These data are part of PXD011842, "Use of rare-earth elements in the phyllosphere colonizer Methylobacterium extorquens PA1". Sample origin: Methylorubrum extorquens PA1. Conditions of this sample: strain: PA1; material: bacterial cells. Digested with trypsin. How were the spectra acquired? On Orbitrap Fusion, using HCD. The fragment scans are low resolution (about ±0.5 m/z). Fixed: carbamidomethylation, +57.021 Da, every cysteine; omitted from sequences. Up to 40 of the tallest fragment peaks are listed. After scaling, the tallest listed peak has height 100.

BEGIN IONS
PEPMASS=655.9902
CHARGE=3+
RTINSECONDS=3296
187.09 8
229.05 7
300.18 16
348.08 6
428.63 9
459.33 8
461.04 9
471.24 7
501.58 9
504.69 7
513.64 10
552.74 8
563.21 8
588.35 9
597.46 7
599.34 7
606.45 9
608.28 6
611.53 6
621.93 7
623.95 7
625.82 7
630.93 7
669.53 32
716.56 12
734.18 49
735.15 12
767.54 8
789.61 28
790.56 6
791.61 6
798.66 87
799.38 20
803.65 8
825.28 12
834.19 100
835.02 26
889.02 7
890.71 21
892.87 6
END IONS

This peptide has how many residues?
18 amino acid residues.

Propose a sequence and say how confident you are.
ADLAEESFLVREEGSGTR
Est. probability: 0.99

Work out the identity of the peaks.
187.09: b2
300.18: b3
459.33: y5-H2O
588.35: y6-H2O or y16-H2O+++
606.45: y6
625.82: y11++
669.53: y12++
716.56: b7
734.18: y13++
789.61: y14-H2O++
798.66: y14++
834.19: y15++
890.71: y16++

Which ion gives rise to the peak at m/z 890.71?
That peak, m/z 890.71, is y16++: the last 16 residues (LAEESFLVREEGSGTR), charge 2+.

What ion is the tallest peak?
m/z 834.19 = y15++; the last 15 residues (AEESFLVREEGSGTR), charge 2+.